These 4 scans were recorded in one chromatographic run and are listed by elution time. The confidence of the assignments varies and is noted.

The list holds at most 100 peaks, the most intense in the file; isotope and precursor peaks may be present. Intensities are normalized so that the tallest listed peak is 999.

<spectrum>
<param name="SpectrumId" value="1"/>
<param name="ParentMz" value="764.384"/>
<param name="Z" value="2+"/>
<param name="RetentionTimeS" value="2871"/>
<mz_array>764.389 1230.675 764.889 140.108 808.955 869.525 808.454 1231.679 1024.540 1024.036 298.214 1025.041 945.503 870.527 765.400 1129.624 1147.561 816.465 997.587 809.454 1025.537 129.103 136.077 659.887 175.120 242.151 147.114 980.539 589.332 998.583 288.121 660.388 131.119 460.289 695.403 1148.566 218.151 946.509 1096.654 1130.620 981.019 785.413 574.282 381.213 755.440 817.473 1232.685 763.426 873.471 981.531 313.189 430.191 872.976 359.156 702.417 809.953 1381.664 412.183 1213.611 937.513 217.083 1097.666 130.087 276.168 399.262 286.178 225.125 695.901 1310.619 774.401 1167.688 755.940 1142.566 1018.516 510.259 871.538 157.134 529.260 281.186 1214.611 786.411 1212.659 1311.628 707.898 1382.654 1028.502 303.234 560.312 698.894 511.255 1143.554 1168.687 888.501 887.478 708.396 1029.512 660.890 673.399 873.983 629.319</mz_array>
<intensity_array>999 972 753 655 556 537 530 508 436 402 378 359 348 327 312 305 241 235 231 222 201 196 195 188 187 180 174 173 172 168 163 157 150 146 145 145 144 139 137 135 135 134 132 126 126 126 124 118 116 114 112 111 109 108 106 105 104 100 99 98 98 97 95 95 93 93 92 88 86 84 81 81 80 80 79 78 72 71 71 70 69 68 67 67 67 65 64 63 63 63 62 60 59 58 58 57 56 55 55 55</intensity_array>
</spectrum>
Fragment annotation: y1 = 147.114, y2 = 218.151, y3 = 381.213, y4 = 510.259, b6 = 774.401, b7 = 887.478, b8 = 1018.516, b9 = 1147.561, b9^2+ = 574.282, b10 = 1310.619, b11 = 1381.664, y1-H2O = 129.103, y1-NH3 = 130.087, prec^2+ = 764.389, imm(Y) = 136.077, prec^2+ 13C = 764.889, b9 13C = 1148.566, b10 13C = 1311.628
Leading candidate: FK(+56.03)GRNDLMEYAK
Confidence: tentative

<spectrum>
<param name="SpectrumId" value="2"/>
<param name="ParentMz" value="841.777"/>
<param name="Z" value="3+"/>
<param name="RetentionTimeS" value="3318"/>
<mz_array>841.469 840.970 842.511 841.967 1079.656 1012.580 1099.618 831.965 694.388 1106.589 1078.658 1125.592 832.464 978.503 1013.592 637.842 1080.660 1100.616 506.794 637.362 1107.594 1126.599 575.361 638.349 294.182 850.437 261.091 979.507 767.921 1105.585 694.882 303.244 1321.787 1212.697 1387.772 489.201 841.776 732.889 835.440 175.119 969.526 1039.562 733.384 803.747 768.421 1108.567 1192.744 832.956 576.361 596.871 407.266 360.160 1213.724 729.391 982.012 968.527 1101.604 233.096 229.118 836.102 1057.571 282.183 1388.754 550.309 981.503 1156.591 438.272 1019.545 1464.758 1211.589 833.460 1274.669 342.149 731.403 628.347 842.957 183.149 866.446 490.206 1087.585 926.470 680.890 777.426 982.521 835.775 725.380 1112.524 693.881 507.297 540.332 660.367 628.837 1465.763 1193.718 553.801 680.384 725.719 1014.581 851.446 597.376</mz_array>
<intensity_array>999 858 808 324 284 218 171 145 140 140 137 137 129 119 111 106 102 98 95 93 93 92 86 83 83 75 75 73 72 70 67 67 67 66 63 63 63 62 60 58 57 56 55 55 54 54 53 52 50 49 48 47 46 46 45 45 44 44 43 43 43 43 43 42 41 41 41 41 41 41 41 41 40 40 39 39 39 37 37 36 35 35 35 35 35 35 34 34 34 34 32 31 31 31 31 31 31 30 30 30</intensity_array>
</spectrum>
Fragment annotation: y1 = 175.119, y7 = 850.437, y8 = 978.503, y9 = 1106.589, y9^2+ = 553.801, y12 = 1464.758, y12^2+ = 732.889, y14^2+ = 832.956, y16^2+ = 968.527, y18^2+ = 1087.585, y18^3+ = 725.380, b9 = 1057.571, b8-H2O = 926.470, b9-H2O = 1039.562, prec-NH3^3+ = 835.440, y18^3+ 13C = 725.719, y12^2+ 13C = 733.384, y14^2+ 13C = 833.460, prec-NH3^3+ 13C = 835.775, y7 13C = 851.446, y8 13C = 979.507, y9 13C = 1107.594, y12 13C = 1465.763
Leading candidate: FTVHTK(+56.03)SSLPNFKQNEFSVVR isolated at M+2
Confidence: good
Modified residues: propionylation on K6
Explained intensity: 14%

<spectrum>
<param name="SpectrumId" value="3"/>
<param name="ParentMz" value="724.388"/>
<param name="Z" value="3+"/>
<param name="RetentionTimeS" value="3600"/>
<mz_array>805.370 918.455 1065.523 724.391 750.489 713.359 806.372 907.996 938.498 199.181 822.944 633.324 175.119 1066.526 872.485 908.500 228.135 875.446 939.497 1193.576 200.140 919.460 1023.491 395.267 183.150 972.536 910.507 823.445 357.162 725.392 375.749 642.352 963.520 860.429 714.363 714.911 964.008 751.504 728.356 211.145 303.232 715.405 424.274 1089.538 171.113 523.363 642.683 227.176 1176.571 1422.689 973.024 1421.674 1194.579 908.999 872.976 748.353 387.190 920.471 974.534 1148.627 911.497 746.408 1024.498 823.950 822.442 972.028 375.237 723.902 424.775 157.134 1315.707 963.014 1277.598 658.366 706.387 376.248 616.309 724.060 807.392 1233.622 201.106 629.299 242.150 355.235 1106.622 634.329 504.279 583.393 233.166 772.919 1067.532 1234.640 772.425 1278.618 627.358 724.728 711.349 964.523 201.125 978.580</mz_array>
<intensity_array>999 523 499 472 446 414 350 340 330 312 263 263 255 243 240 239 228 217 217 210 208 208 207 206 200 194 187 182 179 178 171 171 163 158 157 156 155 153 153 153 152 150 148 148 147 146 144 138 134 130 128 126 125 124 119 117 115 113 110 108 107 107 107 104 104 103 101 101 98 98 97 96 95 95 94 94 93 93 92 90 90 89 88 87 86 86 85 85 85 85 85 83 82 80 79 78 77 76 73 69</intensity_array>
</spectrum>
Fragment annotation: y1 = 175.119, y3 = 375.237, y4 = 504.279, y5 = 633.324, y6 = 748.353, y7 = 805.370, y8 = 918.455, y9 = 1065.523, y10 = 1193.576, y12 = 1421.674, y12^2+ = 711.349, b2 = 228.135, b6 = 750.489, b6^2+ = 375.749, b7^2+ = 424.274, b8 = 978.580, b10^2+ = 627.358, y10-NH3 = 1176.571, y16-H2O^2+ = 963.520, y16-NH3^2+ = 964.008, a2 = 200.140, prec^3+ = 724.391, int(PMQ) = 357.162, int(PIK(+56.03)) = 395.267, int(KPIK(+56.03)) = 523.363, b6^2+ 13C = 376.248, b7^2+ 13C = 424.775, y5 13C = 634.329, prec^3+ 13C = 724.728, y7 13C = 806.372, y8 13C = 919.460, y8 13C2 = 920.471, y9 13C = 1066.526, y9 13C2 = 1067.532, y10 13C = 1194.579, y12 13C = 1422.689
Leading candidate: NLKPIK(+56.03)PMQFLGDEETVR
Confidence: good
Modified residues: propionylation on K6
Explained intensity: 46%

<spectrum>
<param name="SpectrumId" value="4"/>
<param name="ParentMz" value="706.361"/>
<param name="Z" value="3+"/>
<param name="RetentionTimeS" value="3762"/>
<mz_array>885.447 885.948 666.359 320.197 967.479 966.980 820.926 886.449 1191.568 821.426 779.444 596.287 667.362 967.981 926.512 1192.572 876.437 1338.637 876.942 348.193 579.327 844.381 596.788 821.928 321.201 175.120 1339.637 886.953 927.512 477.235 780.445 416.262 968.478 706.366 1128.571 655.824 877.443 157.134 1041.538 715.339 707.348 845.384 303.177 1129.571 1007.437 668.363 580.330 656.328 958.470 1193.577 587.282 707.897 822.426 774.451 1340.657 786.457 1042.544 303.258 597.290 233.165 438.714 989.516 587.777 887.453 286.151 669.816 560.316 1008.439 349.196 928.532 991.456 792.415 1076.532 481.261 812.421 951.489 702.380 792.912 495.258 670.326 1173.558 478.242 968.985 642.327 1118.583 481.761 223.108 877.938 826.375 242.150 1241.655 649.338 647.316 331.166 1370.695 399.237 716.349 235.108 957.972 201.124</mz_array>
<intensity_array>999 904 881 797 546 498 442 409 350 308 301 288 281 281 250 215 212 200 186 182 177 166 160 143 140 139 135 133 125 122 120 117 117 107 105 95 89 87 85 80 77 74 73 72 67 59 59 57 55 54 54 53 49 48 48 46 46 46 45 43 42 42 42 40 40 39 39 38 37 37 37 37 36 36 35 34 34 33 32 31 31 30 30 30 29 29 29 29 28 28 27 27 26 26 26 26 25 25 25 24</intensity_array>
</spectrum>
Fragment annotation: y1 = 175.120, y2 = 303.177, y3 = 416.262, y4 = 579.327, y5 = 666.359, y6 = 779.444, y7 = 926.512, y8 = 1041.538, y9 = 1128.571, y10 = 1241.655, y11 = 1370.695, y13^2+ = 792.415, y14^2+ = 820.926, y15^2+ = 885.447, y16^2+ = 966.980, b2 = 348.193, b3 = 477.235, b7^2+ = 438.714, b8 = 989.516, b8^2+ = 495.258, b9 = 1076.532, b10 = 1191.568, b10^2+ = 596.287, b11 = 1338.637, b11^2+ = 669.816, y2-NH3 = 286.151, y3-NH3 = 399.237, y5-NH3 = 649.338, y16-H2O^2+ = 957.972, y16-NH3^2+ = 958.470, b2-NH3 = 331.166, b10-H2O = 1173.558, b10-H2O^2+ = 587.282, a1 = 157.134, a2 = 320.197, prec^3+ = 706.366, int(LS) = 201.124, int(LQ) = 242.150, a2 13C = 321.201, b2 13C = 349.196, b3 13C = 478.242, y4 13C = 580.330, b10^2+ 13C = 596.788, b10^2+ 13C2 = 597.290, y5 13C = 667.362, y5 13C2 = 668.363, y6 13C = 780.445, y13^2+ 13C = 792.912, y14^2+ 13C = 821.426, y14^2+ 13C2 = 821.928, y14^2+ 13C3 = 822.426, y15^2+ 13C = 885.948, y15^2+ 13C2 = 886.449, y15^2+ 13C3 = 886.953, y7 13C = 927.512, y16^2+ 13C = 967.479, y16^2+ 13C2 = 967.981, y16^2+ 13C3 = 968.478, y8 13C = 1042.544, y9 13C = 1129.571, b10 13C = 1192.572, b10 13C2 = 1193.577, b11 13C = 1339.637
Leading candidate: K(+56.03)YEGGRELSDFISYLQR
Confidence: good
Competing matches: (+56.03)-KYEGGRELSDFISYLQR - speculative
Modified residues: propionylation on K1
Explained intensity: 85%

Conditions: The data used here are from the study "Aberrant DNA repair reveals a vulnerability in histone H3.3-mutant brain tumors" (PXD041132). This sample is of Homo sapiens origin. Sample details: strain: U2OS; material: cells (histone gel bands from total extract). Proteolysis: trypsin. The spectra come from Q Exactive HF, and fragmentation was by HCD.